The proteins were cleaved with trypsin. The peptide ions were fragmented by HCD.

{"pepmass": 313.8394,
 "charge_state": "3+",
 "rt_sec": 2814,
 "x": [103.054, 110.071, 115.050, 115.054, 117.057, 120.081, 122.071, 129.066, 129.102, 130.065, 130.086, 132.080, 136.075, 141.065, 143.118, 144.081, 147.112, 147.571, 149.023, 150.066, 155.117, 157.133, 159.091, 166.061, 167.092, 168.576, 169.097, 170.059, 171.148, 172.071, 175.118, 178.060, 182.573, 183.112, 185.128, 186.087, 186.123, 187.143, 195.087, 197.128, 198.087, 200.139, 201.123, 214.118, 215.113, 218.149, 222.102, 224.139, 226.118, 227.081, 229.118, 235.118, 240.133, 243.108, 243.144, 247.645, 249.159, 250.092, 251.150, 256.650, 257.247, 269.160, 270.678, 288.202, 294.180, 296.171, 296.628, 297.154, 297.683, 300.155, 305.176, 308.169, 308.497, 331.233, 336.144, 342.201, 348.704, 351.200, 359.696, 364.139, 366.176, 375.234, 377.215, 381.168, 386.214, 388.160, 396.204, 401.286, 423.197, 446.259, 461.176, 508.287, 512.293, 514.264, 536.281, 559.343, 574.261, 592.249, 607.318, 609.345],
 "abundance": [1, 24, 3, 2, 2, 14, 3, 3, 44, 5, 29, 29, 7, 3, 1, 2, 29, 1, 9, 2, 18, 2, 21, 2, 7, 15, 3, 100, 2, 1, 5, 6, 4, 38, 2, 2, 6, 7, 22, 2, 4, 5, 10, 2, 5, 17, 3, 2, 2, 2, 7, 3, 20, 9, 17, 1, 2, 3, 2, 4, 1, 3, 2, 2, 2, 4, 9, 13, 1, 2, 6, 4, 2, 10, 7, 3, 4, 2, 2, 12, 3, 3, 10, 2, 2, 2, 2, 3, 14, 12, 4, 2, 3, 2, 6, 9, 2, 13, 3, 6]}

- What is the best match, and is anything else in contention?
  WGHLDLAK
Match confidence: very strong
Next best: nothing close

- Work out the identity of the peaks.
  110.071: imm(H) | 129.102: y1-H2O+ | 130.086: y1-NH3+ | 147.112: y1+ | 159.091: imm(W) | 200.139: y2-H2O+ | 201.123: y2-NH3+ | 218.149: y2+ | 300.155: internal DLA | 308.169: internal GHL | 331.233: y3+ | 342.201: internal LDL | 348.704: y6++ | 366.176: internal HLD | 377.215: y7++ | 381.168: b3+ | 423.197: internal GHLD | 446.259: y4+ | 559.343: y5+